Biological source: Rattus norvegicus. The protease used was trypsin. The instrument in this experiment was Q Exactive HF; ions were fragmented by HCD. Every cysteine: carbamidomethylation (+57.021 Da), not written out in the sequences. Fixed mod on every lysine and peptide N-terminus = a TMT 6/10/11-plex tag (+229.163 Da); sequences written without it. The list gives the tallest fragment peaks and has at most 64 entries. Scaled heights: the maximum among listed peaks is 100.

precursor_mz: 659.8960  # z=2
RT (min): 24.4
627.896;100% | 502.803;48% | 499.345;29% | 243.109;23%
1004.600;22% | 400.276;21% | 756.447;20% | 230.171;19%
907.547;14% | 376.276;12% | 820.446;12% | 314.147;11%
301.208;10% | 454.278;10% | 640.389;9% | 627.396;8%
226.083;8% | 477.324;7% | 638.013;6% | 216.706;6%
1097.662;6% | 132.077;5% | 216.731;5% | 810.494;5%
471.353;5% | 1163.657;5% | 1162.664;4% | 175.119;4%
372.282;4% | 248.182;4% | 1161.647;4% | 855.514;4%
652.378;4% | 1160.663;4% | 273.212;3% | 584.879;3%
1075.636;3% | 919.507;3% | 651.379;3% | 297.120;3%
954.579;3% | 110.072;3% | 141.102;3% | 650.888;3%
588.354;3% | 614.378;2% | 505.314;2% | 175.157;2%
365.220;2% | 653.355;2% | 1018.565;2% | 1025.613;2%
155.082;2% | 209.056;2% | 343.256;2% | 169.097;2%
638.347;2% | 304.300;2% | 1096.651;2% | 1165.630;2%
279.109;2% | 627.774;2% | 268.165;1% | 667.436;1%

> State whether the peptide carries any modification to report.
Yes, it is modified: oxidation on M6.

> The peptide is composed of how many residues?
Its length is 8 residues.

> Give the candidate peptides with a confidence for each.
AVVPAM[+15.9949]EK [99%]

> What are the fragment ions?
230.171 = tag ion, 268.165 = internal VPA, 273.212 = a1, 301.208 = b1, 372.282 = a2, 376.276 = y1, 400.276 = b2, 471.353 = a3, 499.345 = b3, 505.314 = y2, 588.354 = y3-CH4SO, 627.896 = p-CH4SO++, 650.888 = p-H2O++, 651.379 = p-NH3++, 667.436 = b5, 756.447 = y5-CH4SO, 820.446 = y5, 855.514 = y6-CH4SO, 919.507 = y6, 954.579 = y7-CH4SO

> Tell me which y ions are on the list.
y1, y2, y5 and y6.

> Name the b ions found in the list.
b1, b2, b3 and b5.

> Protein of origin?
Dehydrogenase/reductase SDR family member 4 (Dhrs4, Q8VID1), residues 152 to 159.